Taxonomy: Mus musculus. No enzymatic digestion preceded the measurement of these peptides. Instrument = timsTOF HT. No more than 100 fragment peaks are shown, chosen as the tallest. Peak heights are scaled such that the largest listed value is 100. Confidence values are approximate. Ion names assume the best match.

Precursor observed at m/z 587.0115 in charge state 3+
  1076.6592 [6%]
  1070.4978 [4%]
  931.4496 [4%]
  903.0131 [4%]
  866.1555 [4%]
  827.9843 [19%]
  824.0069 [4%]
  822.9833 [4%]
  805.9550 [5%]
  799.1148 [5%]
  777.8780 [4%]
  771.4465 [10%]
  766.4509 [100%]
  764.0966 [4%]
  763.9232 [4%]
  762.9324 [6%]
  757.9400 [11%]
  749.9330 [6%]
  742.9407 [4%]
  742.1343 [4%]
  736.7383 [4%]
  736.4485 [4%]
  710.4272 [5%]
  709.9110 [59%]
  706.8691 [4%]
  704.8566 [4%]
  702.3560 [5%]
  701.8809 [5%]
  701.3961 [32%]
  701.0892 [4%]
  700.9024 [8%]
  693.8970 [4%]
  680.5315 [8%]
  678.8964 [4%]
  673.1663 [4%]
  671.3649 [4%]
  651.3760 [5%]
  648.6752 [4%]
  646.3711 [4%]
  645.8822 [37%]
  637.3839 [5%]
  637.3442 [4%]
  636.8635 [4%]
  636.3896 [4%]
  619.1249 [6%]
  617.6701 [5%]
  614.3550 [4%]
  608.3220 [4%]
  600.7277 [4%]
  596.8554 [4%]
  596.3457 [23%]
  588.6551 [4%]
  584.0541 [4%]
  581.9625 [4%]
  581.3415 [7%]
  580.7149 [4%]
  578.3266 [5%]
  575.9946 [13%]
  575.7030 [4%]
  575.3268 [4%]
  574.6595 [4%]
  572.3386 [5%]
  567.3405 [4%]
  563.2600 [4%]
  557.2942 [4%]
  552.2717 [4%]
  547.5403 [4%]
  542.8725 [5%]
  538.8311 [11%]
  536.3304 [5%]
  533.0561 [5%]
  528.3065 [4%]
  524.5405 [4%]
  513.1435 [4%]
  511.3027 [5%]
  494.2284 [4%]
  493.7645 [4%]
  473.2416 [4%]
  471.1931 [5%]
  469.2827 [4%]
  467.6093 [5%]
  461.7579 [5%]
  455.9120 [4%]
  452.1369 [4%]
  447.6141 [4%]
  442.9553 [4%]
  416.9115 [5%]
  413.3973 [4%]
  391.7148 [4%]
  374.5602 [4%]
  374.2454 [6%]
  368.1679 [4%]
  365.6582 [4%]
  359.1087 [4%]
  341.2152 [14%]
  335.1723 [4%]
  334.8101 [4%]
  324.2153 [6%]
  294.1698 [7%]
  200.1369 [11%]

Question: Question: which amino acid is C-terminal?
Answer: Residue: lysine (K).

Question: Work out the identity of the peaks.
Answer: 200.14 = a2, 341.22 = b3, 374.25 = y3, 469.28 = b4, 511.30 = y13+++, 538.83 = y9++, 578.33 = y5, 581.34 = p-NH3+++, 596.35 = y10++, 636.86 = y11-H2O++, 645.88 = y11++, 700.90 = y12-H2O++, 701.40 = y12-NH3++, 709.91 = y12++, 757.94 = y13-NH3++, 766.45 = y13++, 822.98 = y14++, 1076.66 = y9

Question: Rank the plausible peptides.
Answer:
1. NLLQVDLTKRFGNLK - 0.99